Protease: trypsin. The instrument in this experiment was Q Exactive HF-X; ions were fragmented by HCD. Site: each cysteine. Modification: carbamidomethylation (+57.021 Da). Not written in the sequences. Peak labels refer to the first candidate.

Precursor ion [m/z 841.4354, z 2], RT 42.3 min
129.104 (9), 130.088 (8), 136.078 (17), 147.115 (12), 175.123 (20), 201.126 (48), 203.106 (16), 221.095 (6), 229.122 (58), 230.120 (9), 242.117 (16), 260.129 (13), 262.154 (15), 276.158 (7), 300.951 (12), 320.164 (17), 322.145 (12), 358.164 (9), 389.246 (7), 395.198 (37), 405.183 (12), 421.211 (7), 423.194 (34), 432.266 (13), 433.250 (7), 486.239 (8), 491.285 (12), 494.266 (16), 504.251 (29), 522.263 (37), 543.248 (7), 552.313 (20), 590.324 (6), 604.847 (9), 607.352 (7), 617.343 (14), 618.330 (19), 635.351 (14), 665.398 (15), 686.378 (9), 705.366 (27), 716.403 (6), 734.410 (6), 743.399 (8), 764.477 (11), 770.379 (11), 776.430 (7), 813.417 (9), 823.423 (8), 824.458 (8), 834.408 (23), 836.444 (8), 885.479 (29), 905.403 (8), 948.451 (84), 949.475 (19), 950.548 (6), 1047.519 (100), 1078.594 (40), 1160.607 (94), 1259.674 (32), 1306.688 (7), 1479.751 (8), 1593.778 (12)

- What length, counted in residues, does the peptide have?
  It has 16 residues.

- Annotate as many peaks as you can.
  - y1, 175.123
- y2, 262.154
- y4, 432.266
- y6, 618.330
- y7, 705.366
- y8, 834.408
- y9, 948.451
- y10, 1047.519
- y11, 1160.607
- y12, 1259.674
- y14, 1479.751
- b2, 203.106
- b3, 260.129
- b4, 423.194
- b5, 522.263
- b6, 635.351
- b7, 734.410
- b3-H2O, 242.117
- b4-H2O, 405.183
- b5-H2O, 504.251
- b6-H2O, 617.343
- b7-H2O, 716.403
- a4, 395.198
- a5, 494.266
- a6, 607.352
- internal-GY, 221.095
- internal-GYV, 320.164
- internal-TGY, 322.145
- internal-TGYV, 421.211
- internal-GYVI, 433.250
- Y immonium, 136.078

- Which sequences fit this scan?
  TTGYVIVNESGEAVSR
Match confidence: very high, 99%

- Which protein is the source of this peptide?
  Uncharacterized protein (CNY62_12390, A0A1D2LUR8, Brochothrix thermosphacta), residues 41 to 56; the same sequence is also encoded elsewhere (other genes: 1).

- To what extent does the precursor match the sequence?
  m/z (calc) = 841.4232; error = +14.5 ppm.